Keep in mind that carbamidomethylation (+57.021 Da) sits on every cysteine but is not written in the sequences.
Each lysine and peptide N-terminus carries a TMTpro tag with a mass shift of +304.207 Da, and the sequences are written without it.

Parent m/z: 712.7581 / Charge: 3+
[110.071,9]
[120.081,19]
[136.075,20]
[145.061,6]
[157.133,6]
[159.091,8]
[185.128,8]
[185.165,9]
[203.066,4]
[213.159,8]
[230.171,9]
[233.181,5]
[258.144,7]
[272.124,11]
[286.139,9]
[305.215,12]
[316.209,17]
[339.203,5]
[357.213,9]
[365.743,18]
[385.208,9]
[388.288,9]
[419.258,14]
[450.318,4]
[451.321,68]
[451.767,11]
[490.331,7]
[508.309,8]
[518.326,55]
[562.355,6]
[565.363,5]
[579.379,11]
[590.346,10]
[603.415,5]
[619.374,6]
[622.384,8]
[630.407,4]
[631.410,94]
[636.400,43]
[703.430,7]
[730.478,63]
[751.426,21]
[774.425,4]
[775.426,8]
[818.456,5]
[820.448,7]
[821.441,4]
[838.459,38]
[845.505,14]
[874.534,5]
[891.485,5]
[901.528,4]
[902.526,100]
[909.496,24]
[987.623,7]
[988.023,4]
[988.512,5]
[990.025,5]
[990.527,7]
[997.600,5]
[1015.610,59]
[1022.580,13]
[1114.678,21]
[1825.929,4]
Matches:
* NVIVN[Deamidated]GLVLASDGQK: 0.99
Modifications: deamidation on N5 | Monoisotopic mass: 2135.2447 Da | Share of listed intensity explained: 75% | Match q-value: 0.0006 | Neutral mass: 2135.252 Da
Marked peaks:
internal LA-CO: 157.133
internal LA: 185.128
internal VI-CO: 185.165
internal SD: 203.066
internal VI: 213.159
internal VN[Deamidated]G: 272.124
internal N[Deamidated]GL: 286.139
tag ion: 305.215
internal IVN[Deamidated]G: 385.208
b1: 419.258
y1: 451.321
a2: 490.331
b2: 518.326
y2-NH3: 562.355
y2: 579.379
a3: 603.415
y3-NH3: 619.374
b3: 631.410
y3: 636.400
b4: 730.478
y4: 751.426
y5-H2O: 820.448
y5: 838.459
b5: 845.505
a6: 874.534
y6-H2O: 891.485
b6: 902.526
y6: 909.496
b7-H2O: 997.600
b7: 1015.610
y7: 1022.580
b8: 1114.678

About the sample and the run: Sample from Homo sapiens. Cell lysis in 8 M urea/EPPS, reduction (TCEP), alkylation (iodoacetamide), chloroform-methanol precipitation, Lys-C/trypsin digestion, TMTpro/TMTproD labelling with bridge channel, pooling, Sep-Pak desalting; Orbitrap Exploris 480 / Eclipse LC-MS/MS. Recorded for this sample: material: cells. Protein cleavage by trypsin. For these spectra the fragmentation method was HCD.